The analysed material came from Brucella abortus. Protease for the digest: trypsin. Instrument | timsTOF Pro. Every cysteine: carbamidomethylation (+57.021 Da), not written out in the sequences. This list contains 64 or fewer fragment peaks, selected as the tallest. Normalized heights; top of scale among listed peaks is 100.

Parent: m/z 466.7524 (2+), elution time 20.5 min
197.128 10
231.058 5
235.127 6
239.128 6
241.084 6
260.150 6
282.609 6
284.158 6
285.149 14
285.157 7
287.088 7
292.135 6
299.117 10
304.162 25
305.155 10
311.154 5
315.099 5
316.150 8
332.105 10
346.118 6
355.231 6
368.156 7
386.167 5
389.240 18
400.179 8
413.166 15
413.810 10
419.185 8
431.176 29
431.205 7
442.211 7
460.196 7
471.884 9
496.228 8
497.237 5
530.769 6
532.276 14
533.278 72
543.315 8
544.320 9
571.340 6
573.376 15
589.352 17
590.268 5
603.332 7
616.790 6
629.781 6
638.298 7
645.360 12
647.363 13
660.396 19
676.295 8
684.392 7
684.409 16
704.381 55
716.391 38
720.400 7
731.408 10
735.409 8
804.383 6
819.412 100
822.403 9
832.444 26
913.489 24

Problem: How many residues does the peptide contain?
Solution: Residues: 8.

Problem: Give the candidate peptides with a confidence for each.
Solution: IDDTVLEK
Certainty: 98%
Could also be: none in contention

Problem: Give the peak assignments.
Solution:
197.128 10 n/a
231.058 5 n/a
235.127 6 n/a
239.128 6 n/a
241.084 6 n/a
260.150 6 n/a
282.609 6 n/a
284.158 6 n/a
285.149 14 n/a
285.157 7 n/a
287.088 7 n/a
292.135 6 n/a
299.117 10 n/a
304.162 25 n/a
305.155 10 n/a
311.154 5 n/a
315.099 5 n/a
316.150 8 a3
332.105 10 n/a
346.118 6 n/a
355.231 6 n/a
368.156 7 n/a
386.167 5 n/a
389.240 18 y3
400.179 8 n/a
413.166 15 n/a
413.810 10 n/a
419.185 8 n/a
431.176 29 int(DDTV)
431.205 7 n/a
442.211 7 n/a
460.196 7 n/a
471.884 9 n/a
496.228 8 n/a
497.237 5 n/a
530.769 6 n/a
532.276 14 n/a
533.278 72 n/a
543.315 8 n/a
544.320 9 n/a
571.340 6 y5-H2O
573.376 15 n/a
589.352 17 y5
590.268 5 n/a
603.332 7 n/a
616.790 6 n/a
629.781 6 n/a
638.298 7 n/a
645.360 12 n/a
647.363 13 n/a
660.396 19 n/a
676.295 8 n/a
684.392 7 n/a
684.409 16 n/a
704.381 55 y6
716.391 38 n/a
720.400 7 n/a
731.408 10 n/a
735.409 8 n/a
804.383 6 n/a
819.412 100 y7
822.403 9 n/a
832.444 26 n/a
913.489 24 n/a
Probable co-eluting peptide: VNALIDER (2+, m/z 465.26): b3 285.16, y2 304.16, y4 532.28, y5 645.36, y6 716.39